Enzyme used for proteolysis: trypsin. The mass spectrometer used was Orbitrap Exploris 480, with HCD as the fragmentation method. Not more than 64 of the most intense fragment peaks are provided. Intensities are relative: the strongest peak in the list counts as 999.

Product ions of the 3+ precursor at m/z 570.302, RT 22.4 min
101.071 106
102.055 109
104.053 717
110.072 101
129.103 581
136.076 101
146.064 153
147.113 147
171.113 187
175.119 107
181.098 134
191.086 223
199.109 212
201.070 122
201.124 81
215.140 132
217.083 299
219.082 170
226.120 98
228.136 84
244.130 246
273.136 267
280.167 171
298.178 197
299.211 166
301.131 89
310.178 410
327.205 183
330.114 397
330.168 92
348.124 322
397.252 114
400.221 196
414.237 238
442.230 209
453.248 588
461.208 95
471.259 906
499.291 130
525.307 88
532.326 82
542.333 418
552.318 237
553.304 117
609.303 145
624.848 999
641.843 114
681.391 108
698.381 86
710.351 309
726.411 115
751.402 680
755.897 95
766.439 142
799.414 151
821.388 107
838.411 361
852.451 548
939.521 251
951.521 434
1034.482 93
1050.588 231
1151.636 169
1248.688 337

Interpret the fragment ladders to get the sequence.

The 3+ precursor ion, m/z 570.302, has neutral mass 1707.884 Da.

y ladder, read from the C-terminal end, beginning with water plus a proton (19.018):
y1 147.113: +128.095 = K
y2 310.178: +163.065 = Y
y4 553.304: +243.126 = a gap that fits D + K, or R + S (order open)
y6 751.402: +198.098 = a gap that fits P + T (order open)
y7 852.451: +101.049 = T
y8 951.521: +99.070 = V
y9 1050.588: +99.067 = V
y10 1151.636: +101.048 = T
y11 1248.688: +97.052 = P
Going from the last y ion to the whole peptide (MH+): 460.20 = residues not identified by this step

b ions in order from the N-terminus, measured from a proton (1.007):
b2 219.082: +218.075 = a gap that fits A + M(+15.99), or M + S (order open)
b3 348.124: +129.042 = E
b4 461.208: +113.084 = L/I

That gives [gap 218.075]ELPTVVT[gap 198.098][gap 243.126]YK; these steps do not settle the rest. L stands for leucine or isoleucine, which have the same mass.

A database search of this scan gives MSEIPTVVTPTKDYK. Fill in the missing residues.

- MS: calculated 218.073, observed 218.075
- PT: calculated 198.100, observed 198.098
- KD: calculated 243.122, observed 243.126
Its calculated mass is 1707.875 Da, and the precursor gives 1707.884.

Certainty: secure
Explained peaks: 624.848 [y(11)++] | 104.053 [Imm-M] | 751.402 [y(6)+] | 129.103 [y(1)-H2O+] | 852.451 [y(7)+] | 951.521 [y(8)+] | 310.178 [y(2)+] | 330.114 [b(3)-H2O+] | 1248.688 [y(11)+] | 348.124 [b(3)+] | 217.083 [internal SE] | 244.130 [internal KD] | 1050.588 [y(9)+] | 191.086 [a(2)+] | 199.109 [internal PT] | 442.230 [internal PTKD] | 298.178 [internal PTV] | 171.113 [internal PT-CO] | 327.205 [internal PTK] | 280.167 [internal PTV-H2O] | 219.082 [b(2)+] | 1151.636 [y(10)+] | 147.113 [y(1)+] | 181.098 [internal PT-H2O] | 201.070 [b(2)-H2O+] | 553.304 [y(4)+] | 102.055 [Imm-E] | 681.391 [y(12)++] | 136.076 [Imm-Y] | 461.208 [b(4)+] | 330.168 [internal SEI] | 201.124 [internal TV]